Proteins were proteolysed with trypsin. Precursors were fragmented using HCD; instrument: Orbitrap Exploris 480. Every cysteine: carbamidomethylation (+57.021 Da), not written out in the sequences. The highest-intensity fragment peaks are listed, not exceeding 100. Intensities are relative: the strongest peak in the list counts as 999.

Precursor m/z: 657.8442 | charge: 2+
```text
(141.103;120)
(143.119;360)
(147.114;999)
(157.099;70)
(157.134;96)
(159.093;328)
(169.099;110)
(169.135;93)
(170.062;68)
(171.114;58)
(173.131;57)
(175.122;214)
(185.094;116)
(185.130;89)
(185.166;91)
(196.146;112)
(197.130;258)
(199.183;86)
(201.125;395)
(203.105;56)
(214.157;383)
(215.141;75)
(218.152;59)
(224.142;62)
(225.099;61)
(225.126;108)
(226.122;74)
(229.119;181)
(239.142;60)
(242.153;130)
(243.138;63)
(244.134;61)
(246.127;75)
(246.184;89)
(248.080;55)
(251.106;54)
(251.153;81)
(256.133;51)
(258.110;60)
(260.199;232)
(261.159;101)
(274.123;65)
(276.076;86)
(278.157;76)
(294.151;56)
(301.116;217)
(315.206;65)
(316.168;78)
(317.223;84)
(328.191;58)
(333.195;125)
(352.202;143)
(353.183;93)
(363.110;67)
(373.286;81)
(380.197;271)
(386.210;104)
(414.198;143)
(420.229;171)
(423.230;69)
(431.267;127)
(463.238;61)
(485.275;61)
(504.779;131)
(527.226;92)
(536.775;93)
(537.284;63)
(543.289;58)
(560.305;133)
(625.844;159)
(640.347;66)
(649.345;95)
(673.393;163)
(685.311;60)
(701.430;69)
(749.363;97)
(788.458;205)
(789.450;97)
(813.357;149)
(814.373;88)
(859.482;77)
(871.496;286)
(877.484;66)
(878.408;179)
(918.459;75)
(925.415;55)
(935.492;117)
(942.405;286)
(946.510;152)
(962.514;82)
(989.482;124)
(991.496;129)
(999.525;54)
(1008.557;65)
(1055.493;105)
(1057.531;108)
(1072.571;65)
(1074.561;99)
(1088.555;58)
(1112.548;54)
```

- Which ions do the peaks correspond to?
  - y1, 147.114
- a2, 215.141
- b2-H2O, 225.126
- b2, 243.138
- y2, 260.199
- a3, 352.202
- y3, 373.286
- b3, 380.197
- y7-NH3++, 386.210
- b4-CH4SO, 463.238
- y9-CH4SO++, 504.779
- b4, 527.226
- y9++, 536.775
- precursor-CH4SO++, 625.844
- b6, 685.311
- y6, 701.430
- b7-CH4SO, 749.363
- y7, 788.458
- b7, 813.357
- y8-CH4SO, 871.496
- b8-CH4SO, 878.408
- y8-NH3, 918.459
- y8, 935.492
- b8, 942.405
- b9-CH4SO, 991.496
- y9-CH4SO, 1008.557
- b9, 1055.493
- y9, 1072.571

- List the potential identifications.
    [Acetyl]-SLHM[Oxidation]SAQELLK	99%

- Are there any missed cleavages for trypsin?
  No missed cleavages.